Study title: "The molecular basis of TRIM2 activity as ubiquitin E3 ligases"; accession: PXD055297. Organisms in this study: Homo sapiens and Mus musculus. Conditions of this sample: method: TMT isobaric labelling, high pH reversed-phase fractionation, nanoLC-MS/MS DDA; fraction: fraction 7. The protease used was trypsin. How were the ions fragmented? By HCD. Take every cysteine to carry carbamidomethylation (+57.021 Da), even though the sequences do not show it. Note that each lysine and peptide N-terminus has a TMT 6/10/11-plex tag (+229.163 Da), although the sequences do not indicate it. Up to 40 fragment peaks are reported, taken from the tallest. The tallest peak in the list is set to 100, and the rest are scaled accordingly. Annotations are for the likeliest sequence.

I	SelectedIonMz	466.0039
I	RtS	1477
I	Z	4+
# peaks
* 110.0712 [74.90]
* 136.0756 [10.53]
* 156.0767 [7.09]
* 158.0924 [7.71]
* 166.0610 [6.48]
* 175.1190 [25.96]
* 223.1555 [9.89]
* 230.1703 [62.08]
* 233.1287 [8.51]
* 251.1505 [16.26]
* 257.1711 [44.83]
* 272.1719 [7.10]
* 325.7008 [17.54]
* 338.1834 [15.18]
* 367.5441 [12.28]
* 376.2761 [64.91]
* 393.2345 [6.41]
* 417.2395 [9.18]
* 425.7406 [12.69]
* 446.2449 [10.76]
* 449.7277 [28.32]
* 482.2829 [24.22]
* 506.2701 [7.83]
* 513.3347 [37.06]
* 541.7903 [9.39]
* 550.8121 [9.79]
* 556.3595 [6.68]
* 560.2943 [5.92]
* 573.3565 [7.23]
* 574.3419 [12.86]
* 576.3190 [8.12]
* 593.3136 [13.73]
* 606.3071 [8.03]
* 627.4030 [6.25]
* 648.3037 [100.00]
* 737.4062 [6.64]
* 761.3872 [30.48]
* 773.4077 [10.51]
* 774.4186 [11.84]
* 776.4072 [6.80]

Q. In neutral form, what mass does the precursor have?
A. Applying (m/z − 1.00728) × 4 yields 1859.986 Da.

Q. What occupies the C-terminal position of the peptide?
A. Lysine, i.e. K.

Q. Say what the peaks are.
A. 648.3037: b4+, 110.0712: imm. H, 376.2761: y1+, 230.1703: whole tag, 257.1711: y2++, 513.3347: y2+, 761.3872: b5+, 449.7277: b6++, 482.2829: y6++, 325.7008: y3++, 251.1505: int(IH), 425.7406: y5++, 367.5441: y7+++, 446.2449: b2+, 223.1555: int(IH-CO), 550.8121: y7++, 541.7903: b8++, 606.3071: b9++, 506.2701: b7++

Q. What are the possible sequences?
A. SESDIHLAEHHK, probability 0.99

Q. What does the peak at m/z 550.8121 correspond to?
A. The m/z 550.8121 peak is y7++, meaning the last 7 residues (HLAEHHK), charge 2+.

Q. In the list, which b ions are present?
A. b2, b4, b5, b6, b7, b8 and b9.